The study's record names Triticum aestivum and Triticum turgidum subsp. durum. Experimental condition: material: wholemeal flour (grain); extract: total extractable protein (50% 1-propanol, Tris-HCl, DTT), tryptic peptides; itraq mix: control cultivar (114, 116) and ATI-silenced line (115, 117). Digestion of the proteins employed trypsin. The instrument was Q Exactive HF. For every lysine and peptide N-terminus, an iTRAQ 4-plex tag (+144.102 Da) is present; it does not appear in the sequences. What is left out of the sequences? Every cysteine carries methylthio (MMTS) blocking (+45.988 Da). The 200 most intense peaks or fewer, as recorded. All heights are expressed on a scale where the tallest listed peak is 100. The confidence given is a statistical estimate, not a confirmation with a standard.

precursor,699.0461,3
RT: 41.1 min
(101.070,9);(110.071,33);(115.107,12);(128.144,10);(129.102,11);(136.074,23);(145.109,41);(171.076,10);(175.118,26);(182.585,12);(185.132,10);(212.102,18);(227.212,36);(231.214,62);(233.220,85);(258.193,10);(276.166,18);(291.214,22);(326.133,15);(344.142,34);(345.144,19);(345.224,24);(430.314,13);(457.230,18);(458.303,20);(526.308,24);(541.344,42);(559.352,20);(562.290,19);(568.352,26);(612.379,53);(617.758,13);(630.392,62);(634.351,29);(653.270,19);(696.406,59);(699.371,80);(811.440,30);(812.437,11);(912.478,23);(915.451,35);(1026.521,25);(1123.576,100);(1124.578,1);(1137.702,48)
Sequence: LSITAPGTSPNTDGIHITR
Confidence: firm, 99%
Alternatives: none in contention
Modifications: only the fixed ones
Chemical formula: C87[13C]3H151N26[15N]O30
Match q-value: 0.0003
Measured neutral mass: 2094.116 Da
Ion assignments: Imm-H = 110.07, reporter ion = 115.11, whole tag = 145.11, y1 = 175.12, internal PN = 212.10, b1 = 258.19, y2 = 276.17, b2 = 345.22, a3 = 430.31, b3 = 458.30, y4 = 526.31, b4-H2O = 541.34, b4 = 559.35, y10++ = 562.29, b5-H2O = 612.38, b5 = 630.39, y6 = 696.41, y7 = 811.44, y7 M+1 = 812.44, y8 = 912.48, y9 = 1026.52, y10 = 1123.58, y10 M+1 = 1124.58